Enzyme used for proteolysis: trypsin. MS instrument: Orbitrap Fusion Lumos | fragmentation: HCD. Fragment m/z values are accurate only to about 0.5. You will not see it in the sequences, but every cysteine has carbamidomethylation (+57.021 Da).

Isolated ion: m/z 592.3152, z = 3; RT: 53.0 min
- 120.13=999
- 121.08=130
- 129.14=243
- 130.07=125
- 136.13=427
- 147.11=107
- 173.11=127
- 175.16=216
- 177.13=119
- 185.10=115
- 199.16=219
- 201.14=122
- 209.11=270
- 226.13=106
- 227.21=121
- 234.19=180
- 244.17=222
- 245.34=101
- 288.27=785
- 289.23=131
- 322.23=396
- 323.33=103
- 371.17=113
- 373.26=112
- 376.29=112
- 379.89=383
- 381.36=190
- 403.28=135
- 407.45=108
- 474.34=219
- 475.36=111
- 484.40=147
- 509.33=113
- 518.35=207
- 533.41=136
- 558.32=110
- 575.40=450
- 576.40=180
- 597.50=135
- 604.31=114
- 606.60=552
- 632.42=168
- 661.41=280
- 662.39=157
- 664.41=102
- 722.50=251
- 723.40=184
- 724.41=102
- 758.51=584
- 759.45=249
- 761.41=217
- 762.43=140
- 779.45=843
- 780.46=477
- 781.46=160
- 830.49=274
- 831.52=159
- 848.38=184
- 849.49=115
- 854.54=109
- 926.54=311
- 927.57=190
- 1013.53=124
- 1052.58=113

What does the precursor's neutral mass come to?
1773.924 Da, i.e. (m/z − 1.00728) × 3.

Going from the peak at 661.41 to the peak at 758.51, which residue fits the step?
Here the gap is 97.10, a match for proline (P) with its residue mass of 97.05.

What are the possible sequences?
ILEQLEQYPGASSAIR, 0.99

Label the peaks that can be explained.
- 136.13: immonium Y
- 175.16: y1+
- 199.16: a2+
- 209.11: b2-H2O+
- 227.21: b2+
- 288.27: y2+
- 379.89: y8++
- 484.40: b4+
- 509.33: b8++
- 533.41: y5+
- 597.50: b5+
- 604.31: y6+
- 661.41: y7+
- 662.39: y7+ iso1
- 758.51: y8+
- 759.45: y8+ iso1
- 854.54: b7+

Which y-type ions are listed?
y1, y2, y5, y6, y7 and y8.

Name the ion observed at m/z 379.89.
At m/z 379.89 the ion is y8++, which denotes the last 8 residues (PGASSAIR), charge 2+.